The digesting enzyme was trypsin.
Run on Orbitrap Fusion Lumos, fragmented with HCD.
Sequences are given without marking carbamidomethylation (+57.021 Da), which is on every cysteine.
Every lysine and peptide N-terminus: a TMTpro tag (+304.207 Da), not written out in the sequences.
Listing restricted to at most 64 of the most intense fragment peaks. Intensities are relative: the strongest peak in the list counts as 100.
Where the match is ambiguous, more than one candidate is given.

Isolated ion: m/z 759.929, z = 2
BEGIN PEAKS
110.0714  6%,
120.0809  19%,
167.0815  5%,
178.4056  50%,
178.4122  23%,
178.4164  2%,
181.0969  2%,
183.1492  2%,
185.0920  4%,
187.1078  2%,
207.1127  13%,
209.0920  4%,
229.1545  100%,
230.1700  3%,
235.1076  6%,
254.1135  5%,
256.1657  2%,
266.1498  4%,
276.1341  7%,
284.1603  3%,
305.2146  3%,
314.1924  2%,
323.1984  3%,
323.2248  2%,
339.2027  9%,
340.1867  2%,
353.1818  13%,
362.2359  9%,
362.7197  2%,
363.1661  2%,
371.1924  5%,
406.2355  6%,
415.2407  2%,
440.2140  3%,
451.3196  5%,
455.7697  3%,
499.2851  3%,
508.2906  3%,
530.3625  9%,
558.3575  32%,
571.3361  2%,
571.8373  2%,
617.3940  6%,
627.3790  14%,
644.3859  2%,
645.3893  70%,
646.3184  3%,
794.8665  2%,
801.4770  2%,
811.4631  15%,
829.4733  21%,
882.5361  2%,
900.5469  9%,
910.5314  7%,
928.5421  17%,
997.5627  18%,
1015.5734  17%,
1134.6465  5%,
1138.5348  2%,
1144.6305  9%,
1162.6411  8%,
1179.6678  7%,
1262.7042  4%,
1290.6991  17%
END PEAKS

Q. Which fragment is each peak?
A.
m/z 229.1545: y2
m/z 362.2359: b1
m/z 558.3575: b3
m/z 645.3893: b4
m/z 829.4733: b6
m/z 928.5421: b7
m/z 1015.5734: b8
m/z 1162.6411: b9
m/z 1290.6991: b10
m/z 339.2027: y3-H2O
m/z 340.1867: y3-NH3
m/z 627.3790: b4-H2O
m/z 811.4631: b6-H2O
m/z 910.5314: b7-H2O
m/z 997.5627: b8-H2O
m/z 1144.6305: b9-H2O
m/z 530.3625: a3
m/z 617.3940: a4
m/z 801.4770: a6
m/z 900.5469: a7
m/z 1134.6465: a9
m/z 1262.7042: a10
m/z 167.0815: int(SP-H2O)
m/z 185.0920: int(SP)
m/z 187.1078: int(VS)
m/z 207.1127: int(SF-CO)
m/z 235.1076: int(SF)
m/z 266.1498: int(PVS-H2O)
m/z 276.1341: int(FQ)
m/z 284.1603: int(PVS)
m/z 363.1661: int(SFQ)
m/z 371.1924: int(VSPS)
m/z 646.3184: int(PSVSFQ)
m/z 120.0809: immonium F
m/z 305.2146: tag ion

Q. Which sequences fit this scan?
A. GPVSPSVSFQPL 99%

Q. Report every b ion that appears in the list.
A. b1, b3, b4, b6, b7, b8, b9 and b10.

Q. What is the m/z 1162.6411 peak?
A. m/z 1162.6411 is identified as b9, representing the first 9 residues (GPVSPSVSF), charge 1+.

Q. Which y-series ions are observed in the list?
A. y2.